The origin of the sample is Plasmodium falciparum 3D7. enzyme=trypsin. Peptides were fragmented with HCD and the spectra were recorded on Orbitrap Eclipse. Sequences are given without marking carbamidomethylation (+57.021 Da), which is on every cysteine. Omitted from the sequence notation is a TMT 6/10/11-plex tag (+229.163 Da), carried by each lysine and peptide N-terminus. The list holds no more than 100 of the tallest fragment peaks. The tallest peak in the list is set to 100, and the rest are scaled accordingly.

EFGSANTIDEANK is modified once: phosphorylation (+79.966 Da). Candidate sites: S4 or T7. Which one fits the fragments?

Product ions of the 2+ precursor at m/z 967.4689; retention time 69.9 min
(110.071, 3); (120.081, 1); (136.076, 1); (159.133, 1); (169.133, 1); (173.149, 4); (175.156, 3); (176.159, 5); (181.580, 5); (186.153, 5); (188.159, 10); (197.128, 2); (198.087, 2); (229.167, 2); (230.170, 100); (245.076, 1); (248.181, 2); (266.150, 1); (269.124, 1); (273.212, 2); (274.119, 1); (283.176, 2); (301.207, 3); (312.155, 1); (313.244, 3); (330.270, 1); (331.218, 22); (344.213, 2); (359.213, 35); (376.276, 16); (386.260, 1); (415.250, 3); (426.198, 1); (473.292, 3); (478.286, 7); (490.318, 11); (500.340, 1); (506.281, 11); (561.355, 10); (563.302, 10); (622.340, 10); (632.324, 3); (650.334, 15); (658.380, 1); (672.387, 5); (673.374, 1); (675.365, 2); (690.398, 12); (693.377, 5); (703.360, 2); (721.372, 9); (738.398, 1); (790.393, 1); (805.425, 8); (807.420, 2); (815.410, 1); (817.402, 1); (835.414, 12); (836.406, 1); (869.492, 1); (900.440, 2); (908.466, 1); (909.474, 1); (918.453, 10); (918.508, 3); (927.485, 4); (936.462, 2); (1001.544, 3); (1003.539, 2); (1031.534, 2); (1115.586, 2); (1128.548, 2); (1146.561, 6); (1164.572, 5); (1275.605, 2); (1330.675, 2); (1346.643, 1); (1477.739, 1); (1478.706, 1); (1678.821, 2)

On the basis of b4 at 650.334, b5 at 721.372 and b6 at 835.414, the site that fits is T7, not S4. The modification is placed on T7, which gives EFGSANT[Phospho]IDEANK.

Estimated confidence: 99%
Interpreted peaks:
| m/z | ion |
|---|---|
| 120.081 | imm. F |
| 230.170 | cleaved tag |
| 245.076 | DE internal |
| 331.218 | a1 |
| 359.213 | b1 |
| 376.276 | y1 |
| 473.292 | y2-17 |
| 478.286 | a2 |
| 490.318 | y2 |
| 506.281 | b2 |
| 561.355 | y3 |
| 563.302 | b3 |
| 622.340 | a4 |
| 632.324 | b4-18 |
| 650.334 | b4 |
| 672.387 | y4-18 |
| 673.374 | y4-17 |
| 690.398 | y4 |
| 693.377 | a5 |
| 703.360 | b5-18 |
| 721.372 | b5 |
| 805.425 | y5 |
| 807.420 | a6 |
| 817.402 | b6-18 |
| 835.414 | b6 |
| 918.453 | b7-98 |
| 918.508 | y6 |
| 1001.544 | y7-98 |
| 1031.534 | b8-98 |
| 1115.586 | y8-98 |
| 1146.561 | b9-98 |
| 1275.605 | b10-98 |
| 1330.675 | y11-98 |
| 1346.643 | b11-98 |
| 1477.739 | y12-98 |